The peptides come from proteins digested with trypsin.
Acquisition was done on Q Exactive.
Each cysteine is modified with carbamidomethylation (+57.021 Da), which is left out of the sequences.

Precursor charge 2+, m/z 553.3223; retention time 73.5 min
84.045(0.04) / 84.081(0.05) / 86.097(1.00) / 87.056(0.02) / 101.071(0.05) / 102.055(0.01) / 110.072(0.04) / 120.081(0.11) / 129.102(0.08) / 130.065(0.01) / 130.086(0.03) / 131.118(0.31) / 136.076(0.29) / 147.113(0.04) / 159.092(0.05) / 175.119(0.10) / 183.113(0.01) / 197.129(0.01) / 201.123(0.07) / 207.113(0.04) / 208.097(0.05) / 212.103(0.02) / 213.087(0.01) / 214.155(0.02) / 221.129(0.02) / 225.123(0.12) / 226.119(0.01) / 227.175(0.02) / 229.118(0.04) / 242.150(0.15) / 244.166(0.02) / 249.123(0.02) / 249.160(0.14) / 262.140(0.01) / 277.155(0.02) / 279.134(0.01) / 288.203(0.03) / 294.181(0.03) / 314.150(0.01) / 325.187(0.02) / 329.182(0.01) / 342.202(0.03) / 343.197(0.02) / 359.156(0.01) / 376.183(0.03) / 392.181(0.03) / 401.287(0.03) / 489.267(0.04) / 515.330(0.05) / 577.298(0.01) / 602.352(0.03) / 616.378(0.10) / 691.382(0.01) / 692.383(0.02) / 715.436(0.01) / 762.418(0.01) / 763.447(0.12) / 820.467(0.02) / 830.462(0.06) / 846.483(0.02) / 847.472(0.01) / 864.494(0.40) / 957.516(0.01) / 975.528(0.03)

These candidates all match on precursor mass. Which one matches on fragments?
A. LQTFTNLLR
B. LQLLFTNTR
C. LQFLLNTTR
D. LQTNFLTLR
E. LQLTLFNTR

LQTFTNLLR (A). Matched b and y fragment ions: 9 for A, 4 for B, 4 for C, 6 for D and 4 for E.

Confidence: high
Peaks accounted for: 84.045 is imm Q-NH3, 86.097 is imm L/I, 87.056 is imm N, 101.071 is imm Q, 120.081 is imm F, 175.119 is y1, 214.155 is a2, 221.129 is int(TF-CO), 225.123 is b2-NH3, 227.175 is int(LL), 242.150 is b2, 249.123 is int(TF), 288.203 is y2, 325.187 is b3-H2O, 329.182 is int(TNL), 343.197 is b3, 401.287 is y3, 515.330 is y4, 616.378 is y5, 763.447 is y6, 846.483 is y7-H2O, 847.472 is y7-NH3, 864.494 is y7, 975.528 is y8-NH3